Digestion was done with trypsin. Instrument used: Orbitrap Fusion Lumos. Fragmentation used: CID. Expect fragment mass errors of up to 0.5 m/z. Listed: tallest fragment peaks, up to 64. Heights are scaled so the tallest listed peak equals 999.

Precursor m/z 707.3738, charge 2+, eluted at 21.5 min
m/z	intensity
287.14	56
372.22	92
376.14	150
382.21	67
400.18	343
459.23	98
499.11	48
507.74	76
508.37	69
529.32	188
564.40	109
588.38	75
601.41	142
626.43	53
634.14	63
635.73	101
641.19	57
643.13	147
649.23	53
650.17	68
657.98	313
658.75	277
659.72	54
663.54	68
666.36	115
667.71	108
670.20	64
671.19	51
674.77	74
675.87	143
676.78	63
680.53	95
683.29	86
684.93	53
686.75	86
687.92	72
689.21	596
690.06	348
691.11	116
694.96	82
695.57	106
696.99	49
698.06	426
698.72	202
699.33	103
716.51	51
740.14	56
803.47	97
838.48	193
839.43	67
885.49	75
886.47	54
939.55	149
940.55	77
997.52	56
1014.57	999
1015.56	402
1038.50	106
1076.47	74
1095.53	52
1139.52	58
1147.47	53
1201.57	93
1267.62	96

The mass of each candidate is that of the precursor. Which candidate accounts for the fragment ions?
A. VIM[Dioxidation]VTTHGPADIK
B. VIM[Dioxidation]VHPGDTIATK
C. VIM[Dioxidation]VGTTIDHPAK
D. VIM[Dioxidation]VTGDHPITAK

VIM[Dioxidation]VTGDHPITAK, candidate D.

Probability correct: 0.90
Marked peaks: b3 376.14, y7-18(2+) 382.21, y5 529.32, y11(2+) 601.41, y12(2+) 657.98, y6 666.36, precursor-18(2+) 698.06, precursor-17(2+) 699.33, y8 838.48, y8 13C 839.43, b8 885.49, b8 13C 886.47, y9 939.55, y9 13C 940.55, y10 1038.50, b10 1095.53, y11 1201.57, b12 1267.62